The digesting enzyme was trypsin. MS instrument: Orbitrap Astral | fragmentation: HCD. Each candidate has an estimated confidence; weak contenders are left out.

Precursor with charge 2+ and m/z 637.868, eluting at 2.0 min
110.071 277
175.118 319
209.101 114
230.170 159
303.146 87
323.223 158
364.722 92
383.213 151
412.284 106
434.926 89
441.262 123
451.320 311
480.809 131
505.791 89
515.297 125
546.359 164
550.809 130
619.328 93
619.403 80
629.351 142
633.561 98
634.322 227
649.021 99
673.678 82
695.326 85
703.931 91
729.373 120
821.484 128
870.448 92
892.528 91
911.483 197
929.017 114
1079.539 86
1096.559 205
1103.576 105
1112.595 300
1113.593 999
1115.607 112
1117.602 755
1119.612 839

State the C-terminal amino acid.
It is arginine (R).

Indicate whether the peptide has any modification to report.
Yes; a TMTpro tag on the N-terminus.

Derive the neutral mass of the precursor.
1273.721 Da = 2 × (m/z − 1.00728).

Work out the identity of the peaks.
y1 (175.118); y3 (383.213); y6 (729.373); b3 (546.359); b5 (821.484); b6 (892.528); b7(2+) (515.297); b8(2+) (550.809); precursor-NH3(2+) (629.351); Imm-H (110.071)

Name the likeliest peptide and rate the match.
[TMTpro]-GALFQAHAR
Probability correct: 95%

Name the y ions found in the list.
y1, y3 and y6.